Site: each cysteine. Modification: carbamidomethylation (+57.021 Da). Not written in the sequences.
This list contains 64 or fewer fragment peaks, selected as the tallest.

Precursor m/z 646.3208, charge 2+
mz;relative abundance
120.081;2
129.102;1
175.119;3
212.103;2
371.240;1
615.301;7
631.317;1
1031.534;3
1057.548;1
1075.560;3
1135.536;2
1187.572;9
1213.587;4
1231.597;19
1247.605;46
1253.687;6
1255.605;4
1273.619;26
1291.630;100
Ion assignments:
175.119  y1 +R
1075.560  y9
371.240  y3-H2O
1057.548  y9-H2O
1187.572  y10-NH3
1291.630  parent
Interpretation: SEVVAEIHTLR + a calcium ion in place of two protons (+37.947 Da) (site open)
Probability correct: 30%
Measured neutral mass: 1290.627 Da

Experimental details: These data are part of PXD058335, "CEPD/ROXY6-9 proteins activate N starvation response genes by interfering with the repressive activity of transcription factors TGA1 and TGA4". The biological source of the sample is Arabidopsis thaliana. Experimental condition: strain: Col-0; material: root; treatment: biotin 150 µM, 1 h; extract: streptavidin pull-down of biotinylated proteins. Digest: trypsin. What were the spectra measured on? Q Exactive HF. Fragments with a clear isotope pattern were recalculated as singly charged ions.